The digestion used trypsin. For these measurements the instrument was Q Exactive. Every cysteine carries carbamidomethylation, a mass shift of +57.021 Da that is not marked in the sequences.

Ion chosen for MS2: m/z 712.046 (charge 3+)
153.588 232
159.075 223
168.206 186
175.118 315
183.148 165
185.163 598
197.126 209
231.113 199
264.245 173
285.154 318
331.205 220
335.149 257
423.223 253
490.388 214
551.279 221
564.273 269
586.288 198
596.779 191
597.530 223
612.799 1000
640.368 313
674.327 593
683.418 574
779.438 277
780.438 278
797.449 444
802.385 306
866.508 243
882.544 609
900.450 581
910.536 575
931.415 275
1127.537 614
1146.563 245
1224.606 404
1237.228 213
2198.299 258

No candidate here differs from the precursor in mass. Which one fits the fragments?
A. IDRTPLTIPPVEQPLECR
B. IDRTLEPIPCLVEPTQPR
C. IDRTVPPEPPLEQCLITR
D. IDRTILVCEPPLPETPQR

Answer: A (IDRTPLTIPPVEQPLECR). Ion matches (b and y): 12 for A, 1 for B, 2 for C and 1 for D.

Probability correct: 0.99
Peak labels: 175.118: y1, 197.126: int. PV, 335.149: y2, 423.223: int. PPVE, 551.279: int. PPVEQ, 564.273: y9++, 612.799: y10++, 674.327: y5, 779.438: b14++, 780.438: b7-NH3, 797.449: b7, 802.385: y6, 882.544: a8, 910.536: b8, 931.415: y7, 1127.537: y9, 1224.606: y10